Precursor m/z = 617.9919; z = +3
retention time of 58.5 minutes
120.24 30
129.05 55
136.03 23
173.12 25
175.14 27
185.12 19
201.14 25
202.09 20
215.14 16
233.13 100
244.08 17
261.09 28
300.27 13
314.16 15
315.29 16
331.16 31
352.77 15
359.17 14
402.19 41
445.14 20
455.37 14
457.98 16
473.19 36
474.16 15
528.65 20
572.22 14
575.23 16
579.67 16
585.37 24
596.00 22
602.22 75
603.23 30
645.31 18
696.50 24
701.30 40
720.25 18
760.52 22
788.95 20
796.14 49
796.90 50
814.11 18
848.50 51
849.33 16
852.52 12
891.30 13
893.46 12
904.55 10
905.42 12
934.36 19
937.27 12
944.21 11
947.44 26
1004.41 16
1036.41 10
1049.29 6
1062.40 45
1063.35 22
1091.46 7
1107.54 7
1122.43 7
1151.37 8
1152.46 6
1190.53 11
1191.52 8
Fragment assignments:
  175.14 y1 +R
  331.16 y3 +GV
  402.19 y4 +A
  473.19 y5 +A
  602.22 y6 +E
  701.30 y7 +V
  848.50 y8 +F
  947.44 y9 +V
  1062.40 y10 +D
  1190.53 y11 +K
  596.00 y11(2+)
  696.50 y13(2+) +NS
  796.90 y15(2+) +AE
  261.09 b2 +FI
  575.23 b5 +AEN
  905.42 b8 +SKD
  1004.41 b9 +V
  1151.37 b10 +F
  233.13 a2
  314.16 b3-H2O or y3-NH3
  603.23 y6 M+1
  849.33 y8 M+1
  1063.35 y10 M+1
  1152.46 b10 M+1
  1191.52 y11 M+1
Rank 1: FIAENSKDVFVEAAGVR
P(correct): 0.99
Modified residues: none | Error: +0.7 ppm | Matched intensity: 52% | Bond coverage: 13 of 16 | Taxon: Xenopus laevis | Order taken from the database: F1-I2, A3-E4, G15-V16

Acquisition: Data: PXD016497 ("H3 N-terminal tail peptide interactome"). Derived from Xenopus laevis. Sample conditions: material: egg extract; extract: biotinylated H3.3 N-terminal tail peptide pull-down, streptavidin beads. Proteolysis was carried out with trypsin. These are HCD spectra acquired on Orbitrap Fusion. Fragments were measured at unit resolution, so match them within 0.5 m/z.